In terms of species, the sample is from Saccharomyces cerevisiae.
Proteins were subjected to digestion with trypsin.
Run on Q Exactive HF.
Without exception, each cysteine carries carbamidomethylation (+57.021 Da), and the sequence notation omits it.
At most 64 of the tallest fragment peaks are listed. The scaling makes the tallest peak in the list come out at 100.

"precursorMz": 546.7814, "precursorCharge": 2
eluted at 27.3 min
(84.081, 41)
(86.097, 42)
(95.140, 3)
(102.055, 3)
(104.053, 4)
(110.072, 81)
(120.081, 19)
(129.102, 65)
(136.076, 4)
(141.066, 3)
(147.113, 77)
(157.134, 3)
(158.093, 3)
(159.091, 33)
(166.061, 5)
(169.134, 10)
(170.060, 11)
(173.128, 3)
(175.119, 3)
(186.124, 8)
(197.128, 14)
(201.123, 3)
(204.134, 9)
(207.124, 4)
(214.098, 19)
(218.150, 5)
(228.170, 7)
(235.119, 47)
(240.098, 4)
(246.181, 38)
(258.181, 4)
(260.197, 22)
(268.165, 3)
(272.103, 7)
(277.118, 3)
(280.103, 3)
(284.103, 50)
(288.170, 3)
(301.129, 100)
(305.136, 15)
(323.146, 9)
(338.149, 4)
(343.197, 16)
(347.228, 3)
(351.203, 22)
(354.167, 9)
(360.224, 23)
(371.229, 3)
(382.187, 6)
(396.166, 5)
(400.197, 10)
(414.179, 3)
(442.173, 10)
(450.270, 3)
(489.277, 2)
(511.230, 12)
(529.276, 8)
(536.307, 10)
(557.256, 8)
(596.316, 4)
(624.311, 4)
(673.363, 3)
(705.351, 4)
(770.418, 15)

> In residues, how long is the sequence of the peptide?
9 residues long.

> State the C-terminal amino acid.
The residue is lysine (K).

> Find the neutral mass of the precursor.
Neutral mass: 1091.548 Da; formula: (m/z − 1.00728) × 2.

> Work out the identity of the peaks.
y1 = 147.11; y2 = 260.20; y4 = 536.31; y5 = 673.36; y6 = 770.42; b3 = 323.15; b5 = 557.26; y1-H2O = 129.10; y3-H2O = 371.23; b3-H2O = 305.14; a2 = 158.09; internal-PHF = 382.19; internal-HFE-H2O = 396.17; internal-HFE = 414.18; internal-PHFE = 511.23; internal-PHFEL = 624.31; immonium K-NH3 = 84.08; immonium L/I = 86.10; immonium E = 102.06; immonium H = 110.07; immonium F = 120.08

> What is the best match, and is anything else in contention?
ANHPHFELK
Probability: 0.98

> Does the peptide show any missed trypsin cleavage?
No site was missed.

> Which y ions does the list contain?
y1, y2, y4, y5 and y6.

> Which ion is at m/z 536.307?
mz=536.307; ion=y4; description=the last 4 residues (FELK), charge 1+